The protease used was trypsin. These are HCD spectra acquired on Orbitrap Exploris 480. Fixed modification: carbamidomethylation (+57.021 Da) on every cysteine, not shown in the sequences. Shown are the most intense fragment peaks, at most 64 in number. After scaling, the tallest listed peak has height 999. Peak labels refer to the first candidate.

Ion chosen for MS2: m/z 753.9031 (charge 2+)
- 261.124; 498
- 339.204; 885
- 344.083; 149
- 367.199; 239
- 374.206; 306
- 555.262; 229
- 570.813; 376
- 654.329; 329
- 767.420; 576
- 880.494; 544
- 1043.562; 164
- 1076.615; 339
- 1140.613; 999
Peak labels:
y4 555.262
y5 654.329
y6 767.420
y7 880.494
y8 1043.562
y9 1140.613
y9++ 570.813
b4 367.199
y9-CH4SO 1076.615
a4 339.204
int(PY) 261.124
int(PYI) 374.206
Best hit: (-17.03)-QVGVPYIIVFM(+15.99)NK (99%)
PTMs: cyclisation to pyroglutamate on the N-terminus and oxidation on M11
Bond coverage: 6 of 12
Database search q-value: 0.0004
Precursor neutral mass: 1505.792 Da